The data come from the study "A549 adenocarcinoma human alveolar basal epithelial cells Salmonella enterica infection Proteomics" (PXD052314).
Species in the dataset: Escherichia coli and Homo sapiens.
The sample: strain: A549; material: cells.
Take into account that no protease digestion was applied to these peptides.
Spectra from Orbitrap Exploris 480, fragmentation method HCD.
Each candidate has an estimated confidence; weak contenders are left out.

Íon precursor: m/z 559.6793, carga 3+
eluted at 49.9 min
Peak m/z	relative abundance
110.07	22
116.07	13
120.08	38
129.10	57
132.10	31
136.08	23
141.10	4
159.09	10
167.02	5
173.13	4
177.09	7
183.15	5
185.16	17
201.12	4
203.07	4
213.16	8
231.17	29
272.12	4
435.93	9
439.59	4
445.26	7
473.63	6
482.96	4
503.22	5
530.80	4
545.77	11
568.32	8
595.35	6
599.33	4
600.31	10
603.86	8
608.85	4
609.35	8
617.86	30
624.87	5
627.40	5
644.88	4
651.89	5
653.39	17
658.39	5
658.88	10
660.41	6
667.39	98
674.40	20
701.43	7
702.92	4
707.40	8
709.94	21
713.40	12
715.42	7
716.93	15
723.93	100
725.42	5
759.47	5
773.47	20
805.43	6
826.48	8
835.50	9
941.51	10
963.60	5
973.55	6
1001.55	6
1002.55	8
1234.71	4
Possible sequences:
#1 KARGFFKKGDVVIVL, probability 99%
PTMs: none
Formula: C80H133N21O18
Calculated monoisotopic mass: 1676.0137 Da
Precursor error: +1.4 ppm
Explained intensity: 50%
Taxon: Homo sapiens
Stretches of unproven order: K1-F6, G9-D10
Fragment annotation:
b13 2+: 723.93
b12 2+: 667.39
imm F: 120.08
y1: 132.10
b11 2+: 617.86
y2: 231.17
b14 2+: 773.47
b12-NH3 2+: 658.88
b7: 835.50
y2-H2O: 213.16
b10 2+: 568.32
b11-NH3 2+: 609.35
b6: 707.40
b13-NH3 2+: 715.42
b12-H2O 2+: 658.39
b8: 963.60
b11-H2O 2+: 608.85
b11: 1234.71
internal-GDV: 272.12